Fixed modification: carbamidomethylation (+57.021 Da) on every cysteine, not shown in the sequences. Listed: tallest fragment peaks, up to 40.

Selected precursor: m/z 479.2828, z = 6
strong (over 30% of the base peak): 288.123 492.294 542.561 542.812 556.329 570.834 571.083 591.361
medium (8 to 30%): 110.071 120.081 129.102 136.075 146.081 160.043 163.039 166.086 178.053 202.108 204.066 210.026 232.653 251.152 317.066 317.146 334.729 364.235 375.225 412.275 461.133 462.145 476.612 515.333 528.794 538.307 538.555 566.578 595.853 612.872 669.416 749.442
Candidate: LHLQVLSTRNENKLLPKHPHLVRQ
Confidence in the match: 0.90
Modifications: none
Molecular formula: C128H216N42O33
Monoisotopic mass: 2869.6515 Da
Precursor mass error: +0.6 ppm
Species: Homo sapiens
Measured neutral mass: 2869.653 Da
Peaks accounted for:
591.361: b5
492.294: b4
556.329: y9++
375.225: y6++
251.152: b2
749.442: y6
612.872: y10++
110.071: imm(H)
364.235: b3
669.416: y11++
515.333: y4

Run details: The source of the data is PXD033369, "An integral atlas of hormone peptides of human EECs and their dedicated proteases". This sample is of Homo sapiens origin. Experimental condition: genotype: CPE knockout. The peptides were analyzed without enzymatic digestion. Acquisition instrument: Orbitrap Exploris 480.